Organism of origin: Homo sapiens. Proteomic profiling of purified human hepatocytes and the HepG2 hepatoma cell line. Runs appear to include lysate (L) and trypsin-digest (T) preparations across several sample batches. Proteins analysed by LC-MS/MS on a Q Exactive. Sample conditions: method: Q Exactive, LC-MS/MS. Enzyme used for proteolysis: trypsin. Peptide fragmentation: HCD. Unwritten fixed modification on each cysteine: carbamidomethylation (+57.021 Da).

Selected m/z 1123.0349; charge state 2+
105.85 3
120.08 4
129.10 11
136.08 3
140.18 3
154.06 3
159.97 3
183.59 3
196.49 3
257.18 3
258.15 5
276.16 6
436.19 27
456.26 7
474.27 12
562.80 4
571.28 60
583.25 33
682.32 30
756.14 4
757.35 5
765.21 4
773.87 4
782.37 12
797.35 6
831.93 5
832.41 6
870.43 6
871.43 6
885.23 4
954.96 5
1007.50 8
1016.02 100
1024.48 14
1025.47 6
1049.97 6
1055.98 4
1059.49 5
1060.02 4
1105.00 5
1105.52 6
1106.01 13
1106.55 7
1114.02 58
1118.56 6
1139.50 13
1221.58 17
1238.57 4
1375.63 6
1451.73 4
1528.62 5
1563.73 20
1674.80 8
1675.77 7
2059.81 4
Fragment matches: 276.16 y2 +EK | 436.19 y3 +C | 583.25 y4 +F | 682.32 y5 +V | 797.35 y6 +D | 1024.48 y8 +NI | 1139.50 y9 +D | 1238.57 y10 +V | 1375.63 y11 +H | 1674.80 y14 +GEI | 456.26 b4 | 571.28 b5 +N[Deamidated] | 757.35 b7 +GE | 870.43 b8 +I | 1007.50 b9 +H | 1106.55 b10 +V | 1221.58 b11 +D | 1563.73 b14 +NID | 782.37 b14^2 | 1049.97 b18^2 | 129.10 y1-H2O | 258.15 y2-H2O | 773.87 b14-NH3^2 | 1114.02 precursor-H2O^2 | 120.08 imm F | 871.43 b8 M+1
Possible identities:
1. ELGRN[Deamidated]GEIHVDNIDVFCEK (secure)
Elemental formula: C95H149N27O34S; Share of listed intensity explained: 61%; Bond coverage: 13 of 18; From protein: Probable imidazolonepropionase (AMDHD1, Q96NU7); Position in protein: 217-235; Measured neutral mass: 2244.055 Da; Residues whose order the peaks leave open: E1-R4, G6-E7, N12-I13